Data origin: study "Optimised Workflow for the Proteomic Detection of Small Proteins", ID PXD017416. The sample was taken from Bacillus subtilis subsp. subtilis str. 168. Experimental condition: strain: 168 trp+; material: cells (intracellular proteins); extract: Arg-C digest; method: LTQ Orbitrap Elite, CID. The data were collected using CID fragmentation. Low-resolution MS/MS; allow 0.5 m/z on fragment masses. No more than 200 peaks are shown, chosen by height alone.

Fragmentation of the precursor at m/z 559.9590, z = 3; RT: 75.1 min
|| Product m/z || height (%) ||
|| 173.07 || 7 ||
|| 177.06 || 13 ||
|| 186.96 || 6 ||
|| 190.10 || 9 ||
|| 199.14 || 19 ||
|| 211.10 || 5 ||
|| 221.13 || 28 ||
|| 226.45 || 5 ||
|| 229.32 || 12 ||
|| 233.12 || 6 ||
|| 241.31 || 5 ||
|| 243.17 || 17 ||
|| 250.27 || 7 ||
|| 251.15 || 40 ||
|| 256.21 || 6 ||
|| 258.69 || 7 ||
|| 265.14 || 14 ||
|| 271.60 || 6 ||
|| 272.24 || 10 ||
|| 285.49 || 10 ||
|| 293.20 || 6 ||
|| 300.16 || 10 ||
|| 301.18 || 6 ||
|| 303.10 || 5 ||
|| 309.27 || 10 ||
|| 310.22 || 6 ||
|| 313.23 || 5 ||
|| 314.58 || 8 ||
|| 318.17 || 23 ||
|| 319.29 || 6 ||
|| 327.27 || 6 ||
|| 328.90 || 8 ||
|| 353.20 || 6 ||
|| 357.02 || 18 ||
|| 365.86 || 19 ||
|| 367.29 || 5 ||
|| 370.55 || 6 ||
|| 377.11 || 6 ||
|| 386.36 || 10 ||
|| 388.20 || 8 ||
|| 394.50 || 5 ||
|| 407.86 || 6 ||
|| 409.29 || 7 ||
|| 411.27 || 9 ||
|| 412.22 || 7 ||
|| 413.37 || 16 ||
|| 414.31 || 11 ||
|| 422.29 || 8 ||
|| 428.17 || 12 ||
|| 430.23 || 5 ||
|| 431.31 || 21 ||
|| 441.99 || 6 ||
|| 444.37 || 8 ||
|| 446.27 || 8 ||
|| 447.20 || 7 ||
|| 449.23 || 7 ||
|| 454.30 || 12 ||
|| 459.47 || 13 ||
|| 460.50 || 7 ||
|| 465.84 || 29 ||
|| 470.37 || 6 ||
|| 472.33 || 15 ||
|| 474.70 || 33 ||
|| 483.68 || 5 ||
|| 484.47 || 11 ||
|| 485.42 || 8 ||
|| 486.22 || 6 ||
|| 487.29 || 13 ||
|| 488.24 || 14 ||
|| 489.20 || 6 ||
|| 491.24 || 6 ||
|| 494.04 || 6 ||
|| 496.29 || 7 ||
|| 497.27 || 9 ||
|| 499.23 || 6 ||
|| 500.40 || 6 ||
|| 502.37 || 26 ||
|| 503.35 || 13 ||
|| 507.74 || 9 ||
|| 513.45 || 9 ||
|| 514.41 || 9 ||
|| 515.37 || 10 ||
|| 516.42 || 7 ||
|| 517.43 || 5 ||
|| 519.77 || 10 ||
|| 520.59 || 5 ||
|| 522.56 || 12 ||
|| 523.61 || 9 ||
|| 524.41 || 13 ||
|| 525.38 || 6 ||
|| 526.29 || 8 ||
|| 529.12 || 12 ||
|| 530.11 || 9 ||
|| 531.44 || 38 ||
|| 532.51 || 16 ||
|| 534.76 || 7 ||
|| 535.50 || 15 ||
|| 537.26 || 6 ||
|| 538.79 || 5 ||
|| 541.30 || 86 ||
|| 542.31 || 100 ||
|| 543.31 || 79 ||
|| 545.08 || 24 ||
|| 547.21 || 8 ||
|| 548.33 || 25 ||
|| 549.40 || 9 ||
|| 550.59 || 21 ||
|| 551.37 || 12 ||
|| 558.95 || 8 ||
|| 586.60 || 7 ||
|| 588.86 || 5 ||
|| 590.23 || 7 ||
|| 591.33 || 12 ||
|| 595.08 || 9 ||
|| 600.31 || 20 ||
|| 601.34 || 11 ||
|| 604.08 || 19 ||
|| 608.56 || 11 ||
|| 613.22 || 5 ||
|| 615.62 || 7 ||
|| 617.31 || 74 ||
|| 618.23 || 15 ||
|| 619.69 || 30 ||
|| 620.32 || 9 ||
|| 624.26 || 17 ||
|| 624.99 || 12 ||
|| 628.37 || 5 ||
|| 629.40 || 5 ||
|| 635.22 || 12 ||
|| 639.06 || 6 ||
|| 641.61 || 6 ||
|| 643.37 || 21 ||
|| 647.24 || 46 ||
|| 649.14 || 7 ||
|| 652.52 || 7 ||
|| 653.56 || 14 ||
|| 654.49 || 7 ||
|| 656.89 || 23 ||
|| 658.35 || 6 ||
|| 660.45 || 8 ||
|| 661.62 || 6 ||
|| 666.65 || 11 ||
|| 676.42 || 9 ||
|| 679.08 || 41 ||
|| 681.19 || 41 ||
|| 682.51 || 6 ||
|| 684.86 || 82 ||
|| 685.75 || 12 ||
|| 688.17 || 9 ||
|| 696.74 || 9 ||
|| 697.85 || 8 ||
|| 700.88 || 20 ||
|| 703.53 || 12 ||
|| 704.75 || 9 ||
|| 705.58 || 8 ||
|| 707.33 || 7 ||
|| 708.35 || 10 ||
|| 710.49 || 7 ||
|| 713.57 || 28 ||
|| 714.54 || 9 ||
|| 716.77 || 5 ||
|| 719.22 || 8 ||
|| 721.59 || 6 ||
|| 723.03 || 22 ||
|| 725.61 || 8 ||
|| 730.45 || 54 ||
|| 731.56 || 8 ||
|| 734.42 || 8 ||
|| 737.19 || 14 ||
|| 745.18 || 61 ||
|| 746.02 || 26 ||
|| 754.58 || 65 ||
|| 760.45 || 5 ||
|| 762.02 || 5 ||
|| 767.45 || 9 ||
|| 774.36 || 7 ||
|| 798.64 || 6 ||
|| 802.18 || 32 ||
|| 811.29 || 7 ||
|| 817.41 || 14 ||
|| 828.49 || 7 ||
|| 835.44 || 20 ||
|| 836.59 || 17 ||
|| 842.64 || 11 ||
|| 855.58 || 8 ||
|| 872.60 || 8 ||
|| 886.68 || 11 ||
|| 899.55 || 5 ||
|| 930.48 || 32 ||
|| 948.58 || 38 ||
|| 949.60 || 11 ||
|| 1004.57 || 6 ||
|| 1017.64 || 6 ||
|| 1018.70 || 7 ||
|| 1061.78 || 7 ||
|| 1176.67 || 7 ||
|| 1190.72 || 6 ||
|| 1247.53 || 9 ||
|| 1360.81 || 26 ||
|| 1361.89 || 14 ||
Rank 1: AVDSVFDTILDALKNG
Est. probability: 99%
Also possible: none in contention
Modified residues: none; Molecular formula: C74H120N18O26; Error: -4.1 ppm; Protein match: DNA-binding protein HU 1 (hbs, P08821); Organism: Bacillus subtilis; Order not shown by the fragments: A1-V2, D3-S4, F6-D7
Annotation: y2 190.10, y3 318.17, y4-H2O or y8-H2O^2 413.37, y8^2 422.29, y4 431.31, a5 444.37, b5-H2O 454.30, b5 472.33, b9^2 474.70, y5 502.37, b10^2 531.44, y11^2 604.08, y6 617.31, y6+i 618.23, y12^2 653.56, b13^2 681.19, y7 730.45, y7+i 731.56, b7 734.42, b14^2 745.18, y14^2 754.58, b15^2 802.18, b8-H2O 817.41, b8 835.44, b9 948.58, b9+i 949.60, b11 1176.67, b13 1360.81, b13+i 1361.89